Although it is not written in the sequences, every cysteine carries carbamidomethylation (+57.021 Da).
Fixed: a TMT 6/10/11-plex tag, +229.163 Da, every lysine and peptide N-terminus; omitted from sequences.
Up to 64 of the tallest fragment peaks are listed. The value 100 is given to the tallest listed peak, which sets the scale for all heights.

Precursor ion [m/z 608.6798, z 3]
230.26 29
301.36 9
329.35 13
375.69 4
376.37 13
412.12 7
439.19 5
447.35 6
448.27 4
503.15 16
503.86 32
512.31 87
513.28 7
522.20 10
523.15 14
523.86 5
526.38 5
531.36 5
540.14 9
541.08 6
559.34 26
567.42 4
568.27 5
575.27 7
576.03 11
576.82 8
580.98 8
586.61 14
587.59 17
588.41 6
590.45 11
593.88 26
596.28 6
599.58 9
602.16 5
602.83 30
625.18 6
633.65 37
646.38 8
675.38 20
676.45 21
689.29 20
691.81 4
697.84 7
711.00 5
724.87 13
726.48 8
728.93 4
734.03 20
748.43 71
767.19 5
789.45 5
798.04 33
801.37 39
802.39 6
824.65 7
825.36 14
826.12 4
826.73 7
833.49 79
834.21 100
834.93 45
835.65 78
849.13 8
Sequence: none found
Precursor neutral mass: 1823.018 Da

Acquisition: Species in the dataset: Homo sapiens and Mus musculus. Sorted reticulocytes lysed in urea, reduced/alkylated, chloroform-methanol precipitated, Trypsin/LysC digested, TMT labeled, pooled, basic pH reversed-phase fractionated (12 fractions), nanoLC on Accucore C18, Orbitrap Lumos/Ascend with FAIMS in SPS-MS3 mode. Experimental condition: material: sorted blood reticulocytes; method: TMT multiplexed, SPS-MS3 with FAIMS; fraction: BPRP fraction 03. Proteins were proteolysed with trypsin. Tandem mass spectra were obtained by CID. Fragment tolerance: 0.5 m/z.